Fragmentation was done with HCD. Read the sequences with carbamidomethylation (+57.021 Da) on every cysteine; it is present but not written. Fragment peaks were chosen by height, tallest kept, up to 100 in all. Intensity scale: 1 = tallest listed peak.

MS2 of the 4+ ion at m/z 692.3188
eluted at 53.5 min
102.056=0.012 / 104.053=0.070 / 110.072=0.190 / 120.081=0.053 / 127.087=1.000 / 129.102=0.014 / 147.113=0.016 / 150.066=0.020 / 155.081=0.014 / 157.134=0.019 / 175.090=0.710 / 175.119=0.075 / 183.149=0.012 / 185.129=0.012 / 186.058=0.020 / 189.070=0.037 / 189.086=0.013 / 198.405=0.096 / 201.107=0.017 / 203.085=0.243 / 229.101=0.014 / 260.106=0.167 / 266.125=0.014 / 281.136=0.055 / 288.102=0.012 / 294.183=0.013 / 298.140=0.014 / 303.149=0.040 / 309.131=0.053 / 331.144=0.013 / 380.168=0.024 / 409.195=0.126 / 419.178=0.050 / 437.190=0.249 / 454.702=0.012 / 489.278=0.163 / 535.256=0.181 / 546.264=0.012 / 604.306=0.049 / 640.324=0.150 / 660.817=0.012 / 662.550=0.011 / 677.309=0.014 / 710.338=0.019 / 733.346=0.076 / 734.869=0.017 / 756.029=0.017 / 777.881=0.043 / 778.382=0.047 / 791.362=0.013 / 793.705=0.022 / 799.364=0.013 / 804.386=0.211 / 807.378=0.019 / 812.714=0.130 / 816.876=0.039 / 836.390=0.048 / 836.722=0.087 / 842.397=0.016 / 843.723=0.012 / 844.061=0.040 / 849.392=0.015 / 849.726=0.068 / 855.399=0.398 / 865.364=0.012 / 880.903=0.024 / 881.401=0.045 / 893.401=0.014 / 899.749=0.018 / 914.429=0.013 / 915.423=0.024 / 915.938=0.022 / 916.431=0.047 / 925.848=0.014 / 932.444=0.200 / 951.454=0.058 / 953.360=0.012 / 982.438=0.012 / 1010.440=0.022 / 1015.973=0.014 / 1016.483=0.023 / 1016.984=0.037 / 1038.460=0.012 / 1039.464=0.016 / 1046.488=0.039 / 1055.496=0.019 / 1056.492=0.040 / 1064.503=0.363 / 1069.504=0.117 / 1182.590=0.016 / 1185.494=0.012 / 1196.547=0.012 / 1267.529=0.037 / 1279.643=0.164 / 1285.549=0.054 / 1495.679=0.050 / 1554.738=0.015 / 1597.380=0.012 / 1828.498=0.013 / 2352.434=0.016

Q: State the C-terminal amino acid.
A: Arginine, written R.

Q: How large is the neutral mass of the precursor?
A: It is 2765.246 Da, since (m/z − 1.00728) × 4 gives that value.

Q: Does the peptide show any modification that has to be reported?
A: Negative.

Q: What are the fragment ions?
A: [(175.119, "y1"), (489.278, "y4"), (604.306, "y5"), (733.346, "y6"), (804.386, "y7"), (932.444, "y8"), (1069.504, "y9"), (535.256, "y9^2+"), (1182.590, "y10"), (1279.643, "y11"), (640.324, "y11^2+"), (777.881, "y14^2+"), (842.397, "y15^2+"), (915.938, "y16^2+"), (951.454, "y17^2+"), (1015.973, "y18^2+"), (1064.503, "y19^2+"), (793.705, "y22^3+"), (812.714, "y23^3+"), (836.390, "y24^3+"), (855.399, "y25^3+"), (203.085, "b2"), (260.106, "b3"), (331.144, "b4"), (865.364, "b10"), (849.392, "b18^2+"), (914.429, "y8-18"), (915.423, "y8-17"), (1055.496, "y19-18^2+"), (175.090, "a2"), (303.149, "a4"), (189.070, "internal MG"), (189.086, "internal ST"), (266.125, "internal HQ"), (298.140, "internal PEA"), (309.131, "internal GGGH"), (102.056, "imm. E"), (104.053, "imm. M"), (110.072, "imm. H"), (120.081, "imm. F"), (778.382, "y14^2+ 13C"), (836.722, "y24^3+ 13C"), (1016.483, "y18^2+ 13C"), (1016.984, "y18^2+ 13C2")]

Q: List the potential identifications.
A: AMGAGGGHPEAFESSTPLHQAEDSQVR [very strong, 99%]

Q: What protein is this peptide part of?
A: Alpha-2-macroglobulin-like protein 1 (A2ML1, A8K2U0), residues 704 to 730.

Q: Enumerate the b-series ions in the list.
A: b2, b3, b4, b10 and b18.

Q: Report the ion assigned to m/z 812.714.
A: m/z 812.714 represents y23^3+, namely the last 23 residues (GGGHPEAFESSTPLHQAEDSQVR), charge 3+.

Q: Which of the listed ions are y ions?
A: y1, y4, y5, y6, y7, y8, y9, y10, y11, y14, y15, y16, y17, y18, y19, y22, y23, y24 and y25.